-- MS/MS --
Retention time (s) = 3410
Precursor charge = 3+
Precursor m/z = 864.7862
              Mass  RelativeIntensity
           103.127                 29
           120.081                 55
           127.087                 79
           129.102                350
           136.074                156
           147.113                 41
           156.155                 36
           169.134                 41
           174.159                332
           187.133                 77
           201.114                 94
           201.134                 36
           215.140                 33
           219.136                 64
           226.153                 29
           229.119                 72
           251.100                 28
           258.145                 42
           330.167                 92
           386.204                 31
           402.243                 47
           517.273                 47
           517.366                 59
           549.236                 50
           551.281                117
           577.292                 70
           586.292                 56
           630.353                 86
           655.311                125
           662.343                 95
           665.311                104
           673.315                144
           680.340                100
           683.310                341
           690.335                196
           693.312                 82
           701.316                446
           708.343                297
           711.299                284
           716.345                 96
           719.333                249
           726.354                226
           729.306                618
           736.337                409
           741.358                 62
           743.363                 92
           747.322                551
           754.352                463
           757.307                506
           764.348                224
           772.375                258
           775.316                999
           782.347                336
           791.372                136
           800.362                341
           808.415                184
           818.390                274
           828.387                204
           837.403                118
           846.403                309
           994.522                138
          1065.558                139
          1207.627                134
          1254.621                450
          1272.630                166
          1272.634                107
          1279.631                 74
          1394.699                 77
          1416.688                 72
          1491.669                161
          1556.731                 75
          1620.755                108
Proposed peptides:
1. N[+0.9840]LTPKPTSTTETIAAASVSAVFEQK | 90%
PTMs: deamidation on N1; Molecular formula: C113H186N28O41; Precursor error: +1.4 ppm; Intensity explained: 17%; Bonds covered: 10 of 24; Neutral mass: 2591.337 Da; Order not fixed by the main ion series: N1-L2, P4-E11, S17-V18, S19-V21, F22-Q24
Assignments:
| m/z | ion |
|---|---|
| 120.081 | imm(F) |
| 129.102 | y1-H2O+ |
| 147.113 | y1+ |
| 229.119 | b2+ |
| 258.145 | y2-NH3+ |
| 330.167 | b3+ |
| 386.204 | y3-H2O+ |
| 551.281 | y4+ |
| 577.292 | b11-H2O++ |
| 586.292 | b11++ |
| 808.415 | y7+ |
| 994.522 | y9+ |
| 1065.558 | y10+ |
| 1207.627 | y12+ |
| 1254.621 | b12-H2O+ |
| 1272.630 | b12+ |

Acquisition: Proteins were cut into peptides with trypsin.